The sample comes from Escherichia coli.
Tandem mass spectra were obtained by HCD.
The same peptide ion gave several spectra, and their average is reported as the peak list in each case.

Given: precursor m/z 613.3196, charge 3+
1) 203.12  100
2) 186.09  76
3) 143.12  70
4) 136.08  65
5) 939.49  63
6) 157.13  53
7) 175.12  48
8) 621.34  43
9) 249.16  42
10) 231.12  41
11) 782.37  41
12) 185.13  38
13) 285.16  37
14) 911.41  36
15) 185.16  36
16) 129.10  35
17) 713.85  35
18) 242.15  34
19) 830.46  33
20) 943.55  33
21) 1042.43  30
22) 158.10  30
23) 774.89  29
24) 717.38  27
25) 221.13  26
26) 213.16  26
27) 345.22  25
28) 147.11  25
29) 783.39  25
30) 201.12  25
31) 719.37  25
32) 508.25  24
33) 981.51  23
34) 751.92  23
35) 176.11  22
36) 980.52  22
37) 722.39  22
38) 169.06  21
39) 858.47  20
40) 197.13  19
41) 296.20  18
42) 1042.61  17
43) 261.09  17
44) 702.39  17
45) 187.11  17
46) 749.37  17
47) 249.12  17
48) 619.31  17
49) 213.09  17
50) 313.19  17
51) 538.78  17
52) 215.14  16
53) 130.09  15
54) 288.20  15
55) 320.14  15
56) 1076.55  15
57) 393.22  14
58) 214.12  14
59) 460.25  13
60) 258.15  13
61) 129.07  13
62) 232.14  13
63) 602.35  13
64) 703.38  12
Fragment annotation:
ion	m/z
y1	175.12
y2	232.14
y12 2+	713.85
y13 2+	749.37
b2	129.07
b3	242.15
immonium Y	136.08
Suggested sequence: AGLVAPDETTFNYVKGR
ID confidence: strong
Modified residues: none
Formula: C82H128N22O26
Share of listed intensity explained: 12%
Protein match: 3-isopropylmalate dehydratase large subunit (leuC, P0A6A6)
Location: 230-246
Taxon: Escherichia coli
Stretches of unproven order: A1-G2, P6-K15